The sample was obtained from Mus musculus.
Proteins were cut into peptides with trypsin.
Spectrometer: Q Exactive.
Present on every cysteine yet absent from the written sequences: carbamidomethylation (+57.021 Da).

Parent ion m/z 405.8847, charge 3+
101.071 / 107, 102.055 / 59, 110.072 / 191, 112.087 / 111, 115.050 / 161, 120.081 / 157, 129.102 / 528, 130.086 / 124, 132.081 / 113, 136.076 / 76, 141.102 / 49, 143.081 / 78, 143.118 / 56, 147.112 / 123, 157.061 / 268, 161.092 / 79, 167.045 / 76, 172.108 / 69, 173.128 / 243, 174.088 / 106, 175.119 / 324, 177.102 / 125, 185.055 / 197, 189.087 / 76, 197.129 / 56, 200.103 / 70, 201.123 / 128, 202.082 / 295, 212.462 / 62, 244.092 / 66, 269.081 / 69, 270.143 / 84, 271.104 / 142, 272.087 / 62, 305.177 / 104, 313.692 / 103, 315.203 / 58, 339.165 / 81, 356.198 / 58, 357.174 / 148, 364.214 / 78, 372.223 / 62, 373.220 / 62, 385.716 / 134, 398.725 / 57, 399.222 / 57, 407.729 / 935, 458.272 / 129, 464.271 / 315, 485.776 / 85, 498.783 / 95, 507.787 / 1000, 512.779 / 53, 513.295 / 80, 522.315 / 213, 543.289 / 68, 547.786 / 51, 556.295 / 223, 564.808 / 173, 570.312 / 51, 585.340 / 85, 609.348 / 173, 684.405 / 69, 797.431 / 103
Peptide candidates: {"SNSLSTPRPTR": "almost certain"}
Error: -3.7 ppm
Intensity explained: 56%
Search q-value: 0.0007
Marked peaks: 112.09 = Imm-R-NH3 | 161.09 = internal-ST-CO | 173.13 = internal-SL-CO | 174.09 = a2 | 175.12 = y1 | 185.06 = b2-NH3 | 189.09 = internal-ST | 201.12 = internal-SL | 202.08 = b2 | 271.10 = b3-H2O | 272.09 = b3-NH3 | 305.18 = y5-NH3 2+ | 313.69 = y5 2+ | 364.21 = y6 2+ | 373.22 = y3 | 398.73 = y7-H2O 2+ | 399.22 = internal-LSTP | 407.73 = y7 2+ | 464.27 = y8 2+ | 498.78 = y9-H2O 2+ | 507.79 = y9 2+ | 556.30 = y10-NH3 2+ | 564.81 = y10 2+ | 609.35 = y5-NH3 | 797.43 = y7-NH3